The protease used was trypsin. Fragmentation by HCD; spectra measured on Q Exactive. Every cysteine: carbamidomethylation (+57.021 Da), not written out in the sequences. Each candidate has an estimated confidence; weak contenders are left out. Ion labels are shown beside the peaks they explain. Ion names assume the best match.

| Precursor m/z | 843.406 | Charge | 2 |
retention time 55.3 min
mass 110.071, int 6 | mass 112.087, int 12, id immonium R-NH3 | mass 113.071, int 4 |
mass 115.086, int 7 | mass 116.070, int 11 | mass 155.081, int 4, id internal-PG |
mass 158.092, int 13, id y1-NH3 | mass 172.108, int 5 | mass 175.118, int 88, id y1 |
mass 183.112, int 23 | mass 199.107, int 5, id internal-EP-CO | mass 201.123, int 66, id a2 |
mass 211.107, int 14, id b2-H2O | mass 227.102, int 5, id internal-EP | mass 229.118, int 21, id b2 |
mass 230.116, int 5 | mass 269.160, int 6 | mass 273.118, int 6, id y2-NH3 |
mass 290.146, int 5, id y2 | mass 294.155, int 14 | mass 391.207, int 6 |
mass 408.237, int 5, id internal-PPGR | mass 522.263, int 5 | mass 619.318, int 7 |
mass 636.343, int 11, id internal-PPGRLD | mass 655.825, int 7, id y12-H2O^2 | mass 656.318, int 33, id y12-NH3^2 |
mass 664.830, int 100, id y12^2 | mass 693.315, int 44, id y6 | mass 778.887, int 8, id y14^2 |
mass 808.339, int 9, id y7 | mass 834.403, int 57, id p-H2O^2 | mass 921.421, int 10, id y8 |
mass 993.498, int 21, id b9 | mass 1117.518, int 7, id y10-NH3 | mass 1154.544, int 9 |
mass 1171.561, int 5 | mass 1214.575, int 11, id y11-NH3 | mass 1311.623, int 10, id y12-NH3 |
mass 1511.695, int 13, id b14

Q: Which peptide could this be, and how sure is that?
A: EVEPPGRLDSSTQDR [0.99]

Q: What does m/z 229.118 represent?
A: m/z 229.118 is b2: the first 2 residues (EV), charge 1+.